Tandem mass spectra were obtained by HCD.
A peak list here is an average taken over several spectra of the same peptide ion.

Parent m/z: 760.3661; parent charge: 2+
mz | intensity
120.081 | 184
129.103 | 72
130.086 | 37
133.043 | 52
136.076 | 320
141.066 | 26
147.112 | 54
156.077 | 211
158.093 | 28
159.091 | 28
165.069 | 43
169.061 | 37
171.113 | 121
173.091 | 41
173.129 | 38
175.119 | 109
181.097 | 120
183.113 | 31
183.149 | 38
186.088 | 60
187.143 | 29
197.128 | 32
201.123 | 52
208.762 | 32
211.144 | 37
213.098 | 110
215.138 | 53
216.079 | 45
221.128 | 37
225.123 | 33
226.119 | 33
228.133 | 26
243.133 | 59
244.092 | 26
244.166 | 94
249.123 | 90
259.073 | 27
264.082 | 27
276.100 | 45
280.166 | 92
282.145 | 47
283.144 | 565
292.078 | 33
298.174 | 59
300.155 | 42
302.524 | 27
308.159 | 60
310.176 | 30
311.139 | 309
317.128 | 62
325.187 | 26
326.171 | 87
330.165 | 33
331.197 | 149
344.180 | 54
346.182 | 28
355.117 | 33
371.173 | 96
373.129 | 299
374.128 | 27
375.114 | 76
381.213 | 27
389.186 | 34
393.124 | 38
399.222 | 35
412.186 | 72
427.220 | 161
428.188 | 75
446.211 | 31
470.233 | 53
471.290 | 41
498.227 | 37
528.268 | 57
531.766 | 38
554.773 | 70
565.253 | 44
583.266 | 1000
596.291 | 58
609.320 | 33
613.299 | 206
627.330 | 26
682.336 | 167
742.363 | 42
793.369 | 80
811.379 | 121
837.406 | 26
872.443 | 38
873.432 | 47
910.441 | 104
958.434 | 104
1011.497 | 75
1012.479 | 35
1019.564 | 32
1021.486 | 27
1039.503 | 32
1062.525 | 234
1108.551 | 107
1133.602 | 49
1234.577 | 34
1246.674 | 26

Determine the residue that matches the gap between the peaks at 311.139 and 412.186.
They sit 101.047 apart, and that matches threonine (T) (residue mass 101.048).

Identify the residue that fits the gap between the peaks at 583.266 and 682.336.
The gap equals 99.070 and corresponds to valine (V), which has a residue mass of 99.068.

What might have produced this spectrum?
YFTPTVEVPIC[Carbamidomethyl]GH
How sure: 99%
Next best: n/a

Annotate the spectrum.
156.08 (y1 +H), 213.10 (y2 +G), 373.13 (y3 +C[Carbamidomethyl]), 583.27 (y5 +PI), 682.34 (y6 +V), 811.38 (y7 +E), 910.44 (y8 +V), 1011.50 (y9 +T), 1108.55 (y10 +P), 554.77 (y10++), 311.14 (b2 +YF), 412.19 (b3 +T), 355.12 (y3-H2O), 793.37 (y7-H2O), 596.29 (y11-H2O++), 283.14 (a2), 173.13 (internal-TV-CO), 183.11 (internal-TV-H2O), 183.15 (internal-PI-CO), 197.13 (internal-VP), 201.12 (internal-TV), 211.14 (internal-PI), 221.13 (internal-FT-CO), 249.12 (internal-FT), 280.17 (internal-PTV-H2O), 282.15 (internal-TPT-H2O), 298.17 (internal-PTV), 300.16 (internal-TPT), 308.16 (internal-EVP-H2O), 326.17 (internal-EVP), 330.17 (internal-TVE), 346.18 (internal-FTP), 371.17 (internal-PIC[Carbamidomethyl]), 399.22 (internal-TPTV), 427.22 (internal-PTVE), 120.08 (immonium F), 133.04 (immonium C(cam)), 136.08 (immonium Y), 374.13 (y3 isotope)

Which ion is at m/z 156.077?
m/z 156.077 is assigned as y1, that is, the last residue (H), charge 1+.

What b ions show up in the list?
b2 and b3.

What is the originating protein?
Uncharacterized isomerase YddE (yddE, P37757), residues 62 to 74.

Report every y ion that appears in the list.
y1, y2, y3, y5, y6, y7, y8, y9 and y10.